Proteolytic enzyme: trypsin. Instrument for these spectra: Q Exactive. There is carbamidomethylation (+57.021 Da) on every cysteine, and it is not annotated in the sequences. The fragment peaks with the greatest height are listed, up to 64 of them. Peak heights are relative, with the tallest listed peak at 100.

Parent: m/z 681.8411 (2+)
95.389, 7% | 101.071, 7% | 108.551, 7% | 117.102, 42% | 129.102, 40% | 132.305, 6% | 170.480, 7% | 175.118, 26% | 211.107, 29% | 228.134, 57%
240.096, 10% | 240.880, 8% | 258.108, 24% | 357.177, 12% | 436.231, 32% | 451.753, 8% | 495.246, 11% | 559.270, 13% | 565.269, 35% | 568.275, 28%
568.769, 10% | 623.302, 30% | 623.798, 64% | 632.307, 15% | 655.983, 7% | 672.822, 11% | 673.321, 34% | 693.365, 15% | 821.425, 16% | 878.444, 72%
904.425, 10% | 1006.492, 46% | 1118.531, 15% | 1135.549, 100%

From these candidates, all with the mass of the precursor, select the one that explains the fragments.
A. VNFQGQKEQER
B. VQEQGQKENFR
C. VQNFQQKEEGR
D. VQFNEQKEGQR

B, i.e. VQEQGQKENFR. b and y ions matched to peaks: 2 for A, 12 for B, 5 for C and 5 for D.

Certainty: 99%
Matched peaks: 175.12 (y1 +R), 436.23 (y3 +NF), 565.27 (y4 +E), 693.37 (y5 +K), 821.43 (y6 +Q), 878.44 (y7 +G), 1006.49 (y8 +Q), 1135.55 (y9 +E), 568.28 (y9²⁺), 632.31 (y10²⁺ +Q), 228.13 (b2 +VQ), 357.18 (b3 +E), 495.25 (y8-NH3²⁺), 1118.53 (y9-NH3), 559.27 (y9-H2O²⁺), 623.30 (y10-H2O²⁺), 623.80 (y10-NH3²⁺), 211.11 (b2-NH3), 673.32 (precursor-NH3²⁺), 240.10 (QE-H2O internal), 258.11 (QE internal), 101.07 (immonium Q)